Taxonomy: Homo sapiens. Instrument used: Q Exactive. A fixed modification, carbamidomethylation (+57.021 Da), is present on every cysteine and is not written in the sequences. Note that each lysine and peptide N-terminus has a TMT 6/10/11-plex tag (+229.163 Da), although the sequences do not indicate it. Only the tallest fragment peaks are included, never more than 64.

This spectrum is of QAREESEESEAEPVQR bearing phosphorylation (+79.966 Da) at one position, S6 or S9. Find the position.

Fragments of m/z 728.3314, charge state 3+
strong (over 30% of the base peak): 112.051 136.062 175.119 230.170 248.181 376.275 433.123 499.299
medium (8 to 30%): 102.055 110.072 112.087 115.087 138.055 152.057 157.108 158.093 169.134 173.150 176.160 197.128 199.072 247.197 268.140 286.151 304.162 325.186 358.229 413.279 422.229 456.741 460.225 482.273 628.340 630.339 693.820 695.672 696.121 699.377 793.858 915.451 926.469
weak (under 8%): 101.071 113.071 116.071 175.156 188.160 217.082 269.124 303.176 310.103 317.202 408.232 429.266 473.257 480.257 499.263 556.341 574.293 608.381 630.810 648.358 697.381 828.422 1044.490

The site is S6: QAREES(ph)EESEAEPVQR. The evidence from y8 at 915.451 and y9 at 1044.490 fits S6 and not S9.

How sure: confident, 99%
Peak labels:
ion	m/z
y1 +R	175.119
y2 +Q	303.176
y4 +PV	499.299
y5 +E	628.340
y6 +A	699.377
y7 +E	828.422
y8 +S	915.451
y9 +E	1044.490
b1 +Q	358.229
b2 +A	429.266
b5++ +REE	422.229
y1-H2O	157.108
y1-NH3	158.093
y2-NH3	286.151
y4-NH3	482.273
b4-NH3	697.381
b6-H3PO4++	456.741
b10-H3PO4++	693.820
b12-H3PO4++	793.858
parent-H3PO4+++	695.672
internal-PVQ	325.186
Imm-Q	101.071
Imm-E	102.055
Imm-R-NH3	112.087
cleaved tag	230.170